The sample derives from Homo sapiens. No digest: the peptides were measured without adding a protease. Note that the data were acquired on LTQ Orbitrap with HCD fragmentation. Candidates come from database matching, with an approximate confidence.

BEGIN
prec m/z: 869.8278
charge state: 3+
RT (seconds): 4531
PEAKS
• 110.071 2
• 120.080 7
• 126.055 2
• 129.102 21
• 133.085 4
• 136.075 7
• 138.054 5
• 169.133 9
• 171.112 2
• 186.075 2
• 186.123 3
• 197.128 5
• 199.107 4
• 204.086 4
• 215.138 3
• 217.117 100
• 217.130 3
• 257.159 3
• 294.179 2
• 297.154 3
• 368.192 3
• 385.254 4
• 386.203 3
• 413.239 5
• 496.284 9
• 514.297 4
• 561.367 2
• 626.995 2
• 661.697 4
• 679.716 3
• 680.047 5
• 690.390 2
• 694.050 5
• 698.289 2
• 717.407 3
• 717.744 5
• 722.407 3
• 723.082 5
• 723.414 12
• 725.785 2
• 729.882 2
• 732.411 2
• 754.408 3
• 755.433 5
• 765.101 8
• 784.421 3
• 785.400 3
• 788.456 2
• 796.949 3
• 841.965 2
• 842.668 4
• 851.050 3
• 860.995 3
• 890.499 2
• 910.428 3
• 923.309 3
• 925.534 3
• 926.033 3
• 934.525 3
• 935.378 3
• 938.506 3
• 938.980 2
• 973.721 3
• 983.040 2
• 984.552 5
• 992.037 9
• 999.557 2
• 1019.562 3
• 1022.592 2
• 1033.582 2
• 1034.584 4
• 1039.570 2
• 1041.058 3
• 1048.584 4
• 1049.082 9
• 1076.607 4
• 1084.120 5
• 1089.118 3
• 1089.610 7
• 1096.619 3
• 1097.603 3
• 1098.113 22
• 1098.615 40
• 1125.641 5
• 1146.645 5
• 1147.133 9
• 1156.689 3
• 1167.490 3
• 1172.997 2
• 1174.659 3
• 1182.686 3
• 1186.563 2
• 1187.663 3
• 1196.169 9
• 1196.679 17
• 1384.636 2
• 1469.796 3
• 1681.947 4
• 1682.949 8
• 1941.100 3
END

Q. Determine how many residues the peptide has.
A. Length: 23 residues.

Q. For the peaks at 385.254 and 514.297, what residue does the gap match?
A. They sit 129.043 apart, and that matches glutamate (E) (residue mass 129.043).

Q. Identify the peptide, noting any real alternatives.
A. KAGKEPGLQIWRVEKFDLVPVPT (confidence 0.99)

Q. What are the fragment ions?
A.
mz,ion
120.080,b3-H2O^2
169.133,internal-VP-CO
171.112,internal-GL
186.123,internal-GK
197.128,internal-VP
199.107,y2-H2O
217.117,y2
257.159,b3
294.179,internal-PVP
385.254,b4
386.203,internal-AGKE
413.239,y4
496.284,b5-H2O
514.297,b5
722.407,y7-H2O
723.414,b13-H2O^2
784.421,y13-H2O^2
796.949,b14^2
860.995,b15^2
925.534,b16-H2O^2
926.033,b16-H2O^2 isotope
934.525,b16^2
983.040,b17-H2O^2
992.037,b17^2
1022.592,b10
1039.570,b18-H2O^2
1048.584,b18^2
1049.082,b18^2 isotope
1089.118,b19-H2O^2
1089.610,b19-NH3^2
1098.113,b19^2
1098.615,b19^2 isotope
1146.645,b20^2
1187.663,b21-NH3^2
1196.169,b21^2
1196.679,b21^2 isotope
1681.947,y14-NH3

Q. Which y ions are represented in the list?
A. y2 and y4.

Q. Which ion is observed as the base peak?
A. m/z 217.117 is y2: the last 2 residues (PT), charge 1+.

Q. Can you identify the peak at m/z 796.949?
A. The ion b14^2 accounts for m/z 796.949: the first 14 residues (KAGKEPGLQIWRVE), charge 2+.